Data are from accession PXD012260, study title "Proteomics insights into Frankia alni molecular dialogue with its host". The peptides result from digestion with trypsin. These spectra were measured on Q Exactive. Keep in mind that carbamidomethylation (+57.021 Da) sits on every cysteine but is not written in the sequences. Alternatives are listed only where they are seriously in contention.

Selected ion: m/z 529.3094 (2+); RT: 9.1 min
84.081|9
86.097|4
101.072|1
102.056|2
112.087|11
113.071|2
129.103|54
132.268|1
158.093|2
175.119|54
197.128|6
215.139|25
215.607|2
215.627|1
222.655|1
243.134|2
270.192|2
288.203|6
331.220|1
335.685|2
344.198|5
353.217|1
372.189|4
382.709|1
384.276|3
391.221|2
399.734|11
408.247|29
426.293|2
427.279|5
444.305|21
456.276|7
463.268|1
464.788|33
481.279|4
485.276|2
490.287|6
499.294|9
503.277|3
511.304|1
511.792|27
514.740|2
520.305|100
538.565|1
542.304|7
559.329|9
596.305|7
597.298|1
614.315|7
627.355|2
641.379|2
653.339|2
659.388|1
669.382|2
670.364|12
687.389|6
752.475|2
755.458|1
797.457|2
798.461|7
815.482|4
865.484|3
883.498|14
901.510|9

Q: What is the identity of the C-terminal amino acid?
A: Arginine, written R.

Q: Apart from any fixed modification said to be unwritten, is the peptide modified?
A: No.

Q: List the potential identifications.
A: EIKQDIRR
Conf.: secure

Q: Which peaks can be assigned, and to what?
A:
- 520.31: prec-H2O^2
- 175.12: y1
- 464.79: y7^2
- 408.25: y6^2
- 215.14: a2
- 444.31: y3
- 883.50: b7
- 670.36: y5-NH3
- 399.73: y6-NH3^2
- 112.09: Imm-R-NH3
- 559.33: y4
- 84.08: Imm-K-NH3
- 798.46: y6-NH3
- 542.30: y4-NH3
- 596.31: b5-H2O
- 614.32: b5
- 456.28: y7-NH3^2
- 687.39: y5
- 344.20: y5^2
- 427.28: y3-NH3
- 815.48: y6
- 372.19: internal KQD
- 86.10: Imm-L/I
- 481.28: b4-H2O
- 865.48: b7-H2O
- 669.38: y5-H2O
- 243.13: b2
- 102.06: a1
- 270.19: internal IR
- 426.29: y3-H2O
- 335.69: y5-NH3^2
- 158.09: y1-NH3
- 353.22: b3-H2O
- 331.22: y2
- 101.07: Imm-Q